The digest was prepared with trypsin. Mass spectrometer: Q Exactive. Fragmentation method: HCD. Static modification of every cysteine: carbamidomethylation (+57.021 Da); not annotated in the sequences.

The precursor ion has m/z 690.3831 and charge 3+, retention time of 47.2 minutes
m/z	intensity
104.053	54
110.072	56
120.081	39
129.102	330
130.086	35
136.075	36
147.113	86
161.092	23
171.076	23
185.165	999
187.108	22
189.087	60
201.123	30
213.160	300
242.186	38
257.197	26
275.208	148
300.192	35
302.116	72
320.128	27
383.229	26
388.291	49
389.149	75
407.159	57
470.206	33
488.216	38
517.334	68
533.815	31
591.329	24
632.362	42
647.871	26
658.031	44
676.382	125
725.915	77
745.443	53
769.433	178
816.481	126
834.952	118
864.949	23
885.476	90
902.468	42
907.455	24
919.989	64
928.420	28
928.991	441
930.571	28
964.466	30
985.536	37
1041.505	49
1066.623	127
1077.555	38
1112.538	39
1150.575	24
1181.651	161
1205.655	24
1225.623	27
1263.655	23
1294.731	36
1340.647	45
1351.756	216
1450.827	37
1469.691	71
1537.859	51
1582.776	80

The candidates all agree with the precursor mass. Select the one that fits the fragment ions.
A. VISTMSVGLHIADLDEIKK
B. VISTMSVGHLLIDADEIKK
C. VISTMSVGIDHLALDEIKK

It's C: VISTMSVGIDHLALDEIKK.

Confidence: firm, 99%
Peak labels: 104.053 M immonium; 110.072 H immonium; 129.102 y1-H2O; 130.086 y1-NH3; 147.113 y1; 161.092 internal ST-CO; 171.076 internal ST-H2O; 185.165 a2; 187.108 internal SV; 189.087 internal ST; 201.123 internal IS; 213.160 b2; 242.186 internal IK; 257.197 y2-H2O; 275.208 y2; 300.192 b3; 302.116 internal STM-H2O; 320.128 internal STM; 383.229 b4-H2O; 388.291 y3; 407.159 internal STMS; 517.334 y4; 533.815 y9(2+); 591.329 y10(2+); 632.362 y5; 647.871 y11(2+); 676.382 y12(2+); 725.915 y13(2+); 745.443 y6; 769.433 y14(2+); 816.481 y7; 834.952 y15(2+); 885.476 y16(2+); 919.989 y17-H2O(2+); 928.991 y17(2+); 985.536 y18(2+); 1066.623 y9; 1181.651 y10; 1294.731 y11; 1351.756 y12; 1450.827 y13; 1537.859 y14